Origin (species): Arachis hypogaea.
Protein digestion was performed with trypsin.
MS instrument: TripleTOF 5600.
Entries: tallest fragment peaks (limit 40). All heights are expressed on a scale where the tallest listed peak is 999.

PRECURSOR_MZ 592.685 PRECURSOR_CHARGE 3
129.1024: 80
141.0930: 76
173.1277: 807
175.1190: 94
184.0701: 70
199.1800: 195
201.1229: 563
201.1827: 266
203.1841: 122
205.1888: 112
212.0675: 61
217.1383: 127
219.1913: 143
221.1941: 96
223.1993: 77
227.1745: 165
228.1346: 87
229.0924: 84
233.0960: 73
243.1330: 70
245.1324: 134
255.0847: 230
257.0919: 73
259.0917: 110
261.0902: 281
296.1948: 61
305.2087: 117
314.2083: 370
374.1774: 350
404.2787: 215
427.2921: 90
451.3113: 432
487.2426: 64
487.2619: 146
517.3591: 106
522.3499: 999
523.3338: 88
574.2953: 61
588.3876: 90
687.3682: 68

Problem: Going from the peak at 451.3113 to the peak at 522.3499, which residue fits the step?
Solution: A difference of 71.0386 is observed; it matches alanine (A), residue mass 71.0371.

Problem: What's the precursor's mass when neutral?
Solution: The neutral mass is 1775.033 Da, from (m/z − 1.00728) × 3.

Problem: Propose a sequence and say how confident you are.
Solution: TVLIMELINNIAK(itraq8) (99%)

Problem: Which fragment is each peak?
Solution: y2+ at 522.35; a2+ at 173.13; b2+ at 201.12; y1+ at 451.31; b3+ at 314.21; int(ME) at 261.09; int(LI-CO) at 199.18; int(LI) at 227.17; int(IM) at 245.13; intact tag at 305.21; b4+ at 427.29; int(IN) at 228.13; int(NN) at 229.09; int(ME-CO) at 233.10; int(EL) at 243.13; b6+ at 687.37; b3-H2O+ at 296.19

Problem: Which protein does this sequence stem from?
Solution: H(+)-transporting two-sector ATPase (Ahy_A02g008531, A0A445EF65), residues 140 to 152; it is shared, with other genes numbering 5.

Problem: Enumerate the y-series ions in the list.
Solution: y1 and y2.

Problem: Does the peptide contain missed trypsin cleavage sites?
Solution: There are none.